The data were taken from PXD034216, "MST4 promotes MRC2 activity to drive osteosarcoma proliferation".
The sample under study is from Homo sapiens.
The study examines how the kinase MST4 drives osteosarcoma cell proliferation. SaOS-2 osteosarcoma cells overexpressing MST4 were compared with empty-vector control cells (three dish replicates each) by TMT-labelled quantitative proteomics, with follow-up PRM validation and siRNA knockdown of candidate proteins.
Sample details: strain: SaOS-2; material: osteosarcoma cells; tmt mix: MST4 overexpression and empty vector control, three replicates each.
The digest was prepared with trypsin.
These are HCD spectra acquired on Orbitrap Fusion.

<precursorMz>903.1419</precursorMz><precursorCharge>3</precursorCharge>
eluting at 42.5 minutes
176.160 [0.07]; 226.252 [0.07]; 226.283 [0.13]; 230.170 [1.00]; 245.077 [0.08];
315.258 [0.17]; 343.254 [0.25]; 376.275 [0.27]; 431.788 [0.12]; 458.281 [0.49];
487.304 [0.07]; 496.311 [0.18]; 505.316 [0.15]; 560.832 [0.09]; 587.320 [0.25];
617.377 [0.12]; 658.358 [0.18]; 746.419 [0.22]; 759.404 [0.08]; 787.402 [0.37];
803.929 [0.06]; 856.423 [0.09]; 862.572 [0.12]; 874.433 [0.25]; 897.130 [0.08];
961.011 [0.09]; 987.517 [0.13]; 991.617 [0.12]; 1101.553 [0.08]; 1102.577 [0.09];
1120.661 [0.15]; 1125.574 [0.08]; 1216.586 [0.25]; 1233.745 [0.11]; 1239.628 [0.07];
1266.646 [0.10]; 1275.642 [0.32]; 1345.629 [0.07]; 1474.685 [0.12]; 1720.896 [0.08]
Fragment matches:
whole tag	230.170
internal DE	245.077
a1	315.258
b1	343.254
y1	376.275
y3(2+)	431.788
b2	458.281
y2-18	487.304
y4(2+)	496.311
y2	505.316
y5(2+)	560.832
b3	587.320
y6(2+)	617.377
b4	658.358
y8(2+)	746.419
a5	759.404
b5	787.402
y9(2+)	803.929
b6-18	856.423
y3	862.572
b6	874.433
precursor-18(3+)	897.130
y12(2+)	961.011
b7	987.517
y4	991.617
b8	1101.553
y5	1120.661
y15(2+)	1125.574
b9	1216.586
y6	1233.745
b10	1345.629
b11	1474.685
y10	1720.896
Rank 1: [TMT6plex]-IDEAESLNDEELEEK[TMT6plex]EK[TMT6plex]
Est. probability: 0.99
Modified residues: a TMT 6/10/11-plex tag on the N-terminus, a TMT 6/10/11-plex tag on K15 and a TMT 6/10/11-plex tag on K17 | Theoretical neutral mass: 2706.4056 Da | Intensity explained: 87% | Bond coverage: 16 of 16 | Protein: SWI/SNF-related matrix-associated actin-dependent regulator of chromatin subfamily A member 5 (SMARCA5, O60264) | Protein's organism: Homo sapiens | Residues the ladder does not order: none